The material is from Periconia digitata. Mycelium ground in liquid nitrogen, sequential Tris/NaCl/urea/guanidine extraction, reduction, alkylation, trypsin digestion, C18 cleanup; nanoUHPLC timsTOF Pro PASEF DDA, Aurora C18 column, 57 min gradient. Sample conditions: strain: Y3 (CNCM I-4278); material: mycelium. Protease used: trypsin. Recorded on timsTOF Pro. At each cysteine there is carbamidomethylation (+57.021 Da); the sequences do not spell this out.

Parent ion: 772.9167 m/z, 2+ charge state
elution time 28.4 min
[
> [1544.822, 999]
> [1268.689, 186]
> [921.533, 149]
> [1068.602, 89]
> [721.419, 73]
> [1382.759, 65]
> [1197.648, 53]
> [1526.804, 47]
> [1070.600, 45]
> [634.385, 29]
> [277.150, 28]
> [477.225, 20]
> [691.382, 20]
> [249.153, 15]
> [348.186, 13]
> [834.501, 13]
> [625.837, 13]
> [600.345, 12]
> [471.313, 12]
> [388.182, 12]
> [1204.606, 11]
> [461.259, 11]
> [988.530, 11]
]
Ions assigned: [(634.385, "y5"), (721.419, "y6"), (834.501, "y7"), (921.533, "y8"), (1068.602, "y9"), (1197.648, "y10"), (1268.689, "y11"), (691.382, "y12++"), (277.150, "b2"), (348.186, "b3"), (477.225, "b4"), (625.837, "y11-H2O++"), (249.153, "a2"), (1544.822, "precursor")]
Best candidate: YLAEFSISYKPVK, 99%
PTMs: none | Chemical formula: C75H113N15O20 | Calculated monoisotopic mass: 1543.8286 Da | Bonds covered: 8 of 12 | Protein match: 40S ribosomal protein S15 (PDIGIT_LOCUS2330, A0A9W4U4V6) | Taxon: Periconia digitata | Observed mass: 1543.819 Da